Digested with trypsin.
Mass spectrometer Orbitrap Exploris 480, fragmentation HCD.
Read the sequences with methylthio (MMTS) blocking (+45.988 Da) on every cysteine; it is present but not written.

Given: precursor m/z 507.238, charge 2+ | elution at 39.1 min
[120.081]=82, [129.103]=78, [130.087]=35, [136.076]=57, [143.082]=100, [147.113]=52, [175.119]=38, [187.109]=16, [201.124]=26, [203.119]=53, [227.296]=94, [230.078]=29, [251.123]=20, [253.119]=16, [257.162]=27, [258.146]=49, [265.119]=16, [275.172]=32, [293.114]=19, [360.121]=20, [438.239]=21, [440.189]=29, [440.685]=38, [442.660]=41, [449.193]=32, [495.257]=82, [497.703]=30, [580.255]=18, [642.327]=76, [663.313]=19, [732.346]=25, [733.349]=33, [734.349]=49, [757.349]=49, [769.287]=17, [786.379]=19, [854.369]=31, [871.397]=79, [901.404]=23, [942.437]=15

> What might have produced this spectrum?
AANDFGYQK
Confidence: 0.99
Runners-up: none found

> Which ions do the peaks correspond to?
147.113 -> y1 +K | 275.172 -> y2 +Q | 438.239 -> y3 +Y | 495.257 -> y4 +G | 642.327 -> y5 +F | 757.349 -> y6 +D | 871.397 -> y7 +N | 942.437 -> y8 +A | 143.082 -> b2 +AA | 129.103 -> y1-H2O | 130.087 -> y1-NH3 | 257.162 -> y2-H2O | 258.146 -> y2-NH3 | 854.369 -> y7-NH3 | 230.078 -> ND internal | 120.081 -> imm F | 136.076 -> imm Y

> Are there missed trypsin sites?
Count: 0.

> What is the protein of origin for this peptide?
glutamate dehydrogenase (NADP(+)) (At1g51720, F4I9M9), residues 601 to 609; the same sequence is also encoded elsewhere (other genes: 2).